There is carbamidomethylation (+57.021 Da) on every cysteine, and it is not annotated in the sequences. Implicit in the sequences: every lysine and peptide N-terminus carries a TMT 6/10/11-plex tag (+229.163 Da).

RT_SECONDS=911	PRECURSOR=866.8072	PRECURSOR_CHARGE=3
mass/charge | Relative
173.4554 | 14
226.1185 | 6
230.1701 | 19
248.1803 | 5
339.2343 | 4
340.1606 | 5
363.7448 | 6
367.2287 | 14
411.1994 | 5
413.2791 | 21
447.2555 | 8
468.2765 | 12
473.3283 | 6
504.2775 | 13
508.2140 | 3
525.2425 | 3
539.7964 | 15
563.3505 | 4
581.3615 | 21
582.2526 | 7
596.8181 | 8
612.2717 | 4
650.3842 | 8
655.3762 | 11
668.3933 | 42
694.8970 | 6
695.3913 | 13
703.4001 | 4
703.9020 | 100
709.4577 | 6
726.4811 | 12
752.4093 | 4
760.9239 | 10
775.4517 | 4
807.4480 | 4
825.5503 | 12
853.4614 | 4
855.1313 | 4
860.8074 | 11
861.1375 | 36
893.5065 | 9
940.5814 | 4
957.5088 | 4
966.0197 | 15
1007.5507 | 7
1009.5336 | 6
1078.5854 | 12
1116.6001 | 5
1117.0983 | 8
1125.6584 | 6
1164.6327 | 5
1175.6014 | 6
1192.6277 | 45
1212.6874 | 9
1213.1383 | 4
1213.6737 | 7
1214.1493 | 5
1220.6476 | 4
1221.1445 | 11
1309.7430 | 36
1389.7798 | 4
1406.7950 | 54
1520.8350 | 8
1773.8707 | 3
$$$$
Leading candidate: HTLSPQNANPPSGQDVPRPK
Assignment confidence: near certain, 99%
Modified residues: only the fixed ones; Monoisotopic mass: 2597.4080 Da; Explained intensity: 91%; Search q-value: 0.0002; Taxon: Homo sapiens; Neutral mass: 2597.400 Da; Order taken from the database: P5-Q6, G13-Q14, P17-R18, P19-K20
Peak labels:
- PQ internal, 226.1185
- cleaved tag, 230.1701
- a1, 339.2343
- PQN internal, 340.1606
- y4++, 363.7448
- b1, 367.2287
- PQNA internal, 411.1994
- y5++, 413.2791
- b6++, 447.2555
- b2, 468.2765
- y2, 473.3283
- b7++, 504.2775
- PQNAN internal, 525.2425
- b8++, 539.7964
- b3-H2O, 563.3505
- b3, 581.3615
- PPSGQD internal, 582.2526
- b9++, 596.8181
- b4-H2O, 650.3842
- y10++, 655.3762
- b4, 668.3933
- y11-H2O++, 694.8970
- y11-NH3++, 695.3913
- y11++, 703.9020
- y4-NH3, 709.4577
- y4, 726.4811
- y12-NH3++, 752.4093
- y12++, 760.9239
- y5, 825.5503
- y14++, 853.4614
- prec-H2O+++, 860.8074
- prec-NH3+++, 861.1375
- b6, 893.5065
- y6, 940.5814
- y16-NH3++, 957.5088
- y16++, 966.0197
- b7, 1007.5507
- y17++, 1009.5336
- b8, 1078.5854
- y19++, 1116.6001
- y19++ M+1, 1117.0983
- y8, 1125.6584
- a9, 1164.6327
- b9-NH3, 1175.6014
- b9, 1192.6277
- y9, 1212.6874
- y10, 1309.7430
- y11-NH3, 1389.7798
- y11, 1406.7950
- y12, 1520.8350
- b15, 1773.8707

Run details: organism=Homo sapiens. Protease used: trypsin. Fragment spectra were generated by HCD and measured on Orbitrap Fusion.